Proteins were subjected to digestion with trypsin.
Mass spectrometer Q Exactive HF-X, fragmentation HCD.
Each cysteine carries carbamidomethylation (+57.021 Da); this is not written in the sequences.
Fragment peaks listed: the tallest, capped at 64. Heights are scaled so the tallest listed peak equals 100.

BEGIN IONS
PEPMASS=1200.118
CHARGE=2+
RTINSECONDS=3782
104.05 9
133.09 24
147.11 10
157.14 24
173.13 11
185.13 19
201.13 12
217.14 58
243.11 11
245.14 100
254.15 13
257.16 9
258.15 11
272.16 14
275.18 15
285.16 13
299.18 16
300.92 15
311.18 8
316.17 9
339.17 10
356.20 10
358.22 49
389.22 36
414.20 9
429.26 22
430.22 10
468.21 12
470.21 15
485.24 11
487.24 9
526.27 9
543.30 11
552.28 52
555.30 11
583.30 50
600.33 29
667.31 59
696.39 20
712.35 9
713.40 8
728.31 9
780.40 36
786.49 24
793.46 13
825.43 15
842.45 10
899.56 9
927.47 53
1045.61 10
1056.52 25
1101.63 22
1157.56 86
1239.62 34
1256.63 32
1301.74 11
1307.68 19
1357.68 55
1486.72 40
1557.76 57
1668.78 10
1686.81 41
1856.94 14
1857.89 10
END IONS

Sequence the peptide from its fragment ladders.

The precursor sits at m/z 1200.118 with charge 2+, so the neutral mass is 2398.221 Da.

The y series goes from the C-terminus, and its starting value is water plus a proton (19.018):
y1 147.11: +128.09 = K
y2 275.18: +128.07 = Q
y3 389.22: +114.04 = N
y4 552.28: +163.06 = Y
y5 667.31: +115.03 = D
y6 780.40: +113.09 = L/I
y7 927.47: +147.07 = F
y8 1056.52: +129.05 = E
y9 1157.56: +101.04 = T
y10 1256.63: +99.07 = V
y11 1357.68: +101.05 = T
y12 1486.72: +129.04 = E
y13 1557.76: +71.04 = A
y14 1686.81: +129.05 = E
From the last y ion to the whole peptide (MH+): 712.42 = unidentified residues

b series | from N-terminus | start H+ (1.007):
b2 245.14: +244.13 = maybe F + P, or L/I + M; order not shown
b3 358.22: +113.08 = L/I
b4 429.26: +71.04 = A
b5 543.30: +114.04 = N
b6 600.33: +57.03 = G
b7 713.40: +113.07 = L/I
b8 842.45: +129.05 = E

So far the sequence reads {244.13}LANGLEAETVTEFLDYNQK, with masses in place of the unread parts. Mass does not tell L from I, so L stands for either.

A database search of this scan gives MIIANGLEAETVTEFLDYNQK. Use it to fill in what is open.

MI weighs 244.125, for the gap of 244.13.
The peptide's calculated mass is 2398.173 Da.

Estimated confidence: fairly high, 90%
Matched peaks:
m/z 104.05: imm. M
m/z 147.11: y1
m/z 157.14: IA-CO internal
m/z 173.13: TV-CO internal
m/z 185.13: IA internal
m/z 201.13: TV internal
m/z 217.14: a2
m/z 243.11: NQ internal
m/z 245.14: b2
m/z 257.16: y2-H2O
m/z 258.15: y2-NH3
m/z 275.18: y2
m/z 285.16: NGL internal
m/z 299.18: IAN internal
m/z 356.20: IANG internal
m/z 358.22: b3
m/z 389.22: y3
m/z 414.20: NGLE internal
m/z 429.26: b4
m/z 526.27: b5-NH3
m/z 543.30: b5
m/z 552.28: y4
m/z 583.30: b6-NH3
m/z 600.33: b6
m/z 667.31: y5
m/z 696.39: b7-NH3
m/z 713.40: b7
m/z 780.40: y6
m/z 825.43: b8-NH3
m/z 842.45: b8
m/z 927.47: y7
m/z 1056.52: y8
m/z 1157.56: y9
m/z 1239.62: y10-NH3
m/z 1256.63: y10
m/z 1357.68: y11
m/z 1486.72: y12
m/z 1557.76: y13
m/z 1668.78: y14-H2O
m/z 1686.81: y14
m/z 1856.94: y16